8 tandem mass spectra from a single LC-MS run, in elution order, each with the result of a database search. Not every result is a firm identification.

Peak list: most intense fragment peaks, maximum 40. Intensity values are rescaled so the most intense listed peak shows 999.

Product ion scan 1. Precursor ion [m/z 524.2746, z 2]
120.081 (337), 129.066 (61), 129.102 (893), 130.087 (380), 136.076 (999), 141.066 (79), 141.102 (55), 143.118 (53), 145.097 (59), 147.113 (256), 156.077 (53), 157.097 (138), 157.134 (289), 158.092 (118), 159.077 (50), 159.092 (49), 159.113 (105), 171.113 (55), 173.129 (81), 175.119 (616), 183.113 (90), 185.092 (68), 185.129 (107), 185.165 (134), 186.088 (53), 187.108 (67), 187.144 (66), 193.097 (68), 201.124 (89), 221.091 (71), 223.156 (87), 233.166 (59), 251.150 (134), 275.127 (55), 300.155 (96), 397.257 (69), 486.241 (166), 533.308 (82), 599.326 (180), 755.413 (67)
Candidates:
1. AGYGVISSHR isolated at M+1, 99%
Elemental formula: C45H71N15O14 | Bonds covered: 5 of 9 | Precursor neutral mass: 1046.535 Da (M+1 peak)
Annotated peaks:
m/z 175.12: y1 +R
m/z 486.24: y4 +SSH
m/z 599.33: y5 +I
m/z 755.41: y7 +GV
m/z 129.07: b2 +AG
m/z 158.09: y1-NH3
m/z 136.08: Imm-Y

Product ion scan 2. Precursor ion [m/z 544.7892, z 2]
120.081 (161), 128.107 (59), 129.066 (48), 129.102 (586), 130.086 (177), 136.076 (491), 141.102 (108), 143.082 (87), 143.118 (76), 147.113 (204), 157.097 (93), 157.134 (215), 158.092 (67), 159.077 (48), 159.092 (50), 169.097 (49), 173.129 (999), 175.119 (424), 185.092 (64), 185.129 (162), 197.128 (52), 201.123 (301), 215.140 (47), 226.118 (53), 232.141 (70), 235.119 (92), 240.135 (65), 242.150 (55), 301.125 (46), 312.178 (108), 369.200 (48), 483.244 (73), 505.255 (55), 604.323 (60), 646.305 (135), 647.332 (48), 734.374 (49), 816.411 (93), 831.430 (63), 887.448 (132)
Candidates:
1. SLAGLYNHGR isolated at M+1, 99%
Elemental formula: C47H74N16O14 | Bonds covered: 7 of 9 | Precursor neutral mass: 1087.564 Da (M+1 peak)
Annotated peaks:
m/z 175.12: y1 +R
m/z 232.14: y2 +G
m/z 369.20: y3 +H
m/z 483.24: y4 +N
m/z 646.31: y5 +Y
m/z 816.41: y7 +GL
m/z 887.45: y8 +A
m/z 201.12: b2 +SL
m/z 158.09: y1-NH3
m/z 173.13: a2
m/z 129.07: internal AG
m/z 157.13: internal LA-CO
m/z 185.13: internal LA
m/z 242.15: internal LAG
m/z 136.08: Imm-Y

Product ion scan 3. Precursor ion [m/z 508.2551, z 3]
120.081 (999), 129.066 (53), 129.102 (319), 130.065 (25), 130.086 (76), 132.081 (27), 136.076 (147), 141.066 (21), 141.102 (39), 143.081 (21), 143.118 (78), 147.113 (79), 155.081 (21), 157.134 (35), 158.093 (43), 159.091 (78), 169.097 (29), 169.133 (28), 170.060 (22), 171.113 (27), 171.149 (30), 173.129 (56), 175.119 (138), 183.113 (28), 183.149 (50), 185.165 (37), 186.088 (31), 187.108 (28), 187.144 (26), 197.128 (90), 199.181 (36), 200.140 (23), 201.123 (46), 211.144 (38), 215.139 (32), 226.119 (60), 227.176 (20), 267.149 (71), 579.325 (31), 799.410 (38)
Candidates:
1. FFNADKGYGFISR isolated at M+1, 40%
Precursor neutral mass: 1521.743 Da (M+1 peak)
Annotated peaks:
m/z 175.12: y1 +R
m/z 579.33: y5
m/z 799.41: y7 +GY
m/z 158.09: y1-NH3
m/z 267.15: a2
m/z 173.13: internal IS-CO
m/z 183.11: internal IS-H2O
m/z 186.09: internal NA
m/z 201.12: internal IS
m/z 120.08: Imm-F
m/z 136.08: Imm-Y

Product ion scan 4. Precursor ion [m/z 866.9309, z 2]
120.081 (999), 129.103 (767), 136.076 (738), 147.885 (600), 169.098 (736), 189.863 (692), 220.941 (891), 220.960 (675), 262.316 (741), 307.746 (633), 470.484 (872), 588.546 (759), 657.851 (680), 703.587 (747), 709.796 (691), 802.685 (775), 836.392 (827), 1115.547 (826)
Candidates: no peptide assigned
Precursor neutral mass: 1731.847 Da

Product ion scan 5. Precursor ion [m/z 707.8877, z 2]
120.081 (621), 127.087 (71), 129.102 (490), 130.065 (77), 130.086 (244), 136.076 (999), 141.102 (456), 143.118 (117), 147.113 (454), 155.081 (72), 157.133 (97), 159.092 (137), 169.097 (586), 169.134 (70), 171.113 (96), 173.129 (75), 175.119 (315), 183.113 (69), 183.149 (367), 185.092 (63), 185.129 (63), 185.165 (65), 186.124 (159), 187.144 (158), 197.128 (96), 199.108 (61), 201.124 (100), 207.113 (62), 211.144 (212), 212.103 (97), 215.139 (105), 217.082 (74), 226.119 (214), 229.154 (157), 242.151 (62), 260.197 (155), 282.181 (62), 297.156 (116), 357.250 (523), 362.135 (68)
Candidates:
1. GAPAMGGMSALIPIK isolated at M+1, 60%
Precursor neutral mass: 1413.761 Da (M+1 peak)
Annotated peaks:
m/z 147.11: y1 +K
m/z 260.20: y2 +I
m/z 357.25: y3 +P
m/z 226.12: b3 +GAP
m/z 297.16: b4 +A
m/z 129.10: y1-H2O
m/z 130.09: y1-NH3

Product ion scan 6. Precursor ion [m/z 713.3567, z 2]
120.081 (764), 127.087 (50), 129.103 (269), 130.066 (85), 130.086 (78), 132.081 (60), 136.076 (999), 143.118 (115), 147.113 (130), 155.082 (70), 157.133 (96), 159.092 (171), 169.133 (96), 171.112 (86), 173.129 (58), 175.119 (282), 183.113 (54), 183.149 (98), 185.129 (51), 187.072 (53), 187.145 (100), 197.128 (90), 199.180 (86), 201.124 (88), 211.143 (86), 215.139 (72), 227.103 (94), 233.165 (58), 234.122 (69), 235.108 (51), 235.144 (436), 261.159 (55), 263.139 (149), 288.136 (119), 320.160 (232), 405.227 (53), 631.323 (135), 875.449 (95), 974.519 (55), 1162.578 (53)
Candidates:
1. YVGMVMIPEMVR isolated at M+1, 90%
Elemental formula: C63H105N15O16S3 | Bonds covered: 7 of 11 | Precursor neutral mass: 1424.699 Da (M+1 peak)
Annotated peaks:
m/z 175.12: y1 +R
m/z 405.23: y3 +MV
m/z 631.32: y5 +PE
m/z 875.45: y7 +MI
m/z 974.52: y8 +V
m/z 1162.58: y10 +GM
m/z 263.14: b2 +YV
m/z 320.16: b3 +G
m/z 235.14: a2
m/z 183.15: internal IP-CO
m/z 211.14: internal IP
m/z 227.10: internal PE
m/z 288.14: internal VGM
m/z 136.08: Imm-Y

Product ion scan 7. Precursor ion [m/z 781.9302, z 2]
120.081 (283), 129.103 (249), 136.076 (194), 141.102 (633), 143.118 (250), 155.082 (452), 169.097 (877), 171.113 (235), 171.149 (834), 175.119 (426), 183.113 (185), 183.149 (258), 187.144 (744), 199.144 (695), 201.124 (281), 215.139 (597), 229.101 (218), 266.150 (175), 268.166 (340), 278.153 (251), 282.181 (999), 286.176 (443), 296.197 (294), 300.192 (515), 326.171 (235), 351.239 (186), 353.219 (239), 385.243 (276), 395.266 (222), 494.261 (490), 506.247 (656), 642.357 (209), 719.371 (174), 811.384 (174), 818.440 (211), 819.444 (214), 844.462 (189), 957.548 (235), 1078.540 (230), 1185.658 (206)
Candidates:
1. VVTIAPGIFGTPMMK isolated at M+1, 90%
Elemental formula: C72H120N16O18S2 | Bonds covered: 6 of 14 | Precursor neutral mass: 1561.846 Da (M+1 peak)
Annotated peaks:
m/z 278.15: y2 +MK
m/z 506.25: y4 +PM
m/z 811.38: y7 +FGT
m/z 1078.54: y10 +PGI
m/z 199.14: b2 +VV
m/z 300.19: b3 +T
m/z 129.10: y1-H2O
m/z 282.18: b3-H2O
m/z 395.27: b4-H2O
m/z 171.15: a2
m/z 268.17: internal PGI
m/z 286.18: internal TIA
m/z 385.24: internal VTIA
m/z 120.08: Imm-F

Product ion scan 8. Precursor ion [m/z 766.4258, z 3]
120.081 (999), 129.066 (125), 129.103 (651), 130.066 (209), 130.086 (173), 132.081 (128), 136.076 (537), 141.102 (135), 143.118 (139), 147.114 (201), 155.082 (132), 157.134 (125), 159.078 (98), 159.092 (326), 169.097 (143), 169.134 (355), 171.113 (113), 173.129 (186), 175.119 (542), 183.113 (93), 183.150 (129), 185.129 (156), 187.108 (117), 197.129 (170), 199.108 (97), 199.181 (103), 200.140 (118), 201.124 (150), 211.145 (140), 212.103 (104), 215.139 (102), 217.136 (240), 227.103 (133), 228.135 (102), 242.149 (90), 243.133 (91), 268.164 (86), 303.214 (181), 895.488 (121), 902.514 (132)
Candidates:
1. KPEIDAQLIADSITQQLEKR isolated at M+1, 30%
2. KPELDAQLIADSITQQLEKR isolated at M+1, 30%
Mass alone cannot separate the I and L versions.
Precursor neutral mass: 2296.256 Da (M+1 peak)
Annotated peaks under the best match:
m/z 175.12: y1 +R
m/z 303.21: y2 +K
m/z 902.51: y7
m/z 895.49: b8
m/z 169.10: b3-H2O^2

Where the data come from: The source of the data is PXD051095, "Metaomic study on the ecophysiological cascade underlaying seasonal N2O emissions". Long-term metaproteomics, resolved with metagenomes, was combined with ex situ kinetic tests to study the ecophysiology of a nitrous oxide (N2O)-emitting wastewater treatment plant community across seasons. The aim was to find the environmental and operational triggers of nitrification imbalance that lead to N2O emissions. Runs are activated sludge biomass samples collected over time. Conditions of this sample: organism: wastewater treatment plant microbial community; extract: total protein, tryptic peptides. The proteins had been digested by trypsin. Measured on Q Exactive Plus (HCD).